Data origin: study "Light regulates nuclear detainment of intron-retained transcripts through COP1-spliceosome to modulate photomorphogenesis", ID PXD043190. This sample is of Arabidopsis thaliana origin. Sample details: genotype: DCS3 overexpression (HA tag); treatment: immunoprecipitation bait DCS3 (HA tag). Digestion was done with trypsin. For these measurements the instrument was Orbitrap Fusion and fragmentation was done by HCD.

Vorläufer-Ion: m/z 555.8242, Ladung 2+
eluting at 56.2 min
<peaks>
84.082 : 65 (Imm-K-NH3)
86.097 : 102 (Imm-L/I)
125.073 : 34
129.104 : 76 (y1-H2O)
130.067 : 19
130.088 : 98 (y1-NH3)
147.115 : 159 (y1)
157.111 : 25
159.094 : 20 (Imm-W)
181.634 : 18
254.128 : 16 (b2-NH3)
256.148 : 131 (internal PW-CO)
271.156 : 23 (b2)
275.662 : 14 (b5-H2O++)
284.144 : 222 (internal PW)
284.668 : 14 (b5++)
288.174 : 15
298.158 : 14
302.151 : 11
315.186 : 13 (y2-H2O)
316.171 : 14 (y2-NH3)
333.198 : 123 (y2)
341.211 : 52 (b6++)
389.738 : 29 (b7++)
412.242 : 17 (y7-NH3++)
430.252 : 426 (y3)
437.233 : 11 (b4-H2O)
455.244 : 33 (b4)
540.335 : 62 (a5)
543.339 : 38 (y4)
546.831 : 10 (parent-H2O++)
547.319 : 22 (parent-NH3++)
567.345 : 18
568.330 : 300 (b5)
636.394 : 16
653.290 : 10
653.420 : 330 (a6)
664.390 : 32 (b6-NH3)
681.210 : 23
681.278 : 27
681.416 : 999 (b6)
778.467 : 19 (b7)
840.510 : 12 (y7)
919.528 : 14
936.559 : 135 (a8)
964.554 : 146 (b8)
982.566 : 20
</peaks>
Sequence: RNPSLLPWK [near certain]
Modifications: none | Molecular formula: C52H83N15O12 | Precursor mass error: -0.6 ppm | Intensity explained: 93% | Residues whose order the peaks leave open: R1-N2, P3-S4